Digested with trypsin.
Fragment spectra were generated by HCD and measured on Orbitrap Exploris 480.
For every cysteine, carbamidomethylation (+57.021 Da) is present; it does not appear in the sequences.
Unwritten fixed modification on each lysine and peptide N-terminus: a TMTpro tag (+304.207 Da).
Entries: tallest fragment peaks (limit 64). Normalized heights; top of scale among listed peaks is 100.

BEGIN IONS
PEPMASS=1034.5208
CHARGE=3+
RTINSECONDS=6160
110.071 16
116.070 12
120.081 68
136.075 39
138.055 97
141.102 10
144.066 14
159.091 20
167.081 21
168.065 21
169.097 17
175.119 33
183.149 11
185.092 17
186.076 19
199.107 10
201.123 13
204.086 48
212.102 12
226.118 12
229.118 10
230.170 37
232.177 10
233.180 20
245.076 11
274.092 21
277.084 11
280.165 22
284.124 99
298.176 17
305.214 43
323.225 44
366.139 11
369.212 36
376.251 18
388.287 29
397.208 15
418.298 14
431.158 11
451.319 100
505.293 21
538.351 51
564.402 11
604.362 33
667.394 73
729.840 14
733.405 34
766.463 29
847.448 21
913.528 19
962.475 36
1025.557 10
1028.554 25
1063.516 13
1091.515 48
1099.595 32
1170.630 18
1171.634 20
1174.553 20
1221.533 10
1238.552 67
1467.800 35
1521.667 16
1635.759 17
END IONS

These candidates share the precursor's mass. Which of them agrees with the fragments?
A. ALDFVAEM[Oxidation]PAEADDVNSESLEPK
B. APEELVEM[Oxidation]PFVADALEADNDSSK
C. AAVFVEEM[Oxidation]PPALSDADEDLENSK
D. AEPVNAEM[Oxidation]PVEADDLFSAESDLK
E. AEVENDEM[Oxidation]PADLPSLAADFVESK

(E)
Matched b and y ions per candidate: 3 for A, 3 for B, 3 for C, 5 for D and 18 for E.

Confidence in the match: confident
Ions assigned: 120.081 is Imm-F, 141.102 is int. PA-CO, 167.081 is int. PS-H2O, 169.097 is int. PA, 185.092 is int. PS, 201.123 is int. SL, 229.118 is int. EV, 245.076 is int. DE, 277.084 is int. EM[Oxidation], 280.165 is int. LPS-H2O, 284.124 is int. PAD, 298.176 is int. LPS, 305.214 is intact tag, 369.212 is int. PSLA, 376.251 is b1, 397.208 is int. PADL, 431.158 is int. M[Oxidation]PAD, 451.319 is y1, 505.293 is b2, 538.351 is y2, 604.362 is b3, 667.394 is y3, 733.405 is b4, 766.463 is y4, 847.448 is b5, 913.528 is y5, 962.475 is b6, 1028.554 is y6, 1063.516 is a7, 1091.515 is b7, 1099.595 is y7, 1170.630 is y8, 1171.634 is y8 iso1, 1174.553 is b8-CH4SO, 1221.533 is b8-NH3, 1238.552 is b8, 1467.800 is y11, 1521.667 is b11